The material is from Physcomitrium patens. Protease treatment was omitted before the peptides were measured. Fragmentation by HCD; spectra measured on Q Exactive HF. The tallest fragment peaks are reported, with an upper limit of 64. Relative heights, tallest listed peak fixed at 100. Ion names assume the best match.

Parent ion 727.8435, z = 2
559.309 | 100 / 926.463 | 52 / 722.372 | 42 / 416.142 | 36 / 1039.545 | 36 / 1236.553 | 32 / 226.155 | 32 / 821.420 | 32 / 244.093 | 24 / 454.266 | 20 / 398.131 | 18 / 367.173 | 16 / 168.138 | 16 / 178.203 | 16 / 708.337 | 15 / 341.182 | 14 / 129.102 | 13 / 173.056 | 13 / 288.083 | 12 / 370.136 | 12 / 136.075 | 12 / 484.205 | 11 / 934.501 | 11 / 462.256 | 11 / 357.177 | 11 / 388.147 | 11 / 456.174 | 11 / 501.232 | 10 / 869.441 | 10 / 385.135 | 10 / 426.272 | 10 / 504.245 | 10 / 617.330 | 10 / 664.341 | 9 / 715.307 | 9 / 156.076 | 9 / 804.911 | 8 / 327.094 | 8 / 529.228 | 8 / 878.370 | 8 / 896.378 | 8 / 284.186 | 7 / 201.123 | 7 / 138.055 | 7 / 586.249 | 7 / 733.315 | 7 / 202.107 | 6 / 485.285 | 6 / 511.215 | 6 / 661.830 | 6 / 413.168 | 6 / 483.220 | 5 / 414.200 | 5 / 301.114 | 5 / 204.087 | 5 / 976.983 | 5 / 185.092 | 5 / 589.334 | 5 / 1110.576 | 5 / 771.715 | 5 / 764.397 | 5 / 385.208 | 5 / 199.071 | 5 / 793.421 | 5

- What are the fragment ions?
  y4 (462.256) | y5 +P (559.309) | y6 +Y (722.372) | y7 +F (869.441) | y8 +G (926.463) | y9 +L (1039.545) | y10 +A (1110.576) | b2 +GD (173.056) | b3 +D (288.083) | b5 +GA (416.142) | b6 +L (529.228) | b7 +G (586.249) | b8 +F (733.315) | b9 +Y (896.378) | b12 +PKD (1236.553) | y2-H2O (201.123) | b4-H2O (327.094) | b5-H2O (398.131) | b6-H2O (511.215) | b8-H2O (715.307) | b9-H2O (878.370) | a5 (388.147) | a6 (501.232) | int(PK) (226.155) | int(DGA) (244.093) | int(PKD) (341.182) | int(DGAL) (357.177) | int(PKDI) (454.266) | int(YPKD) (504.245) | imm(Y) (136.075)

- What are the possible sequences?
  GDDGALGFYPKDIS, probability 99%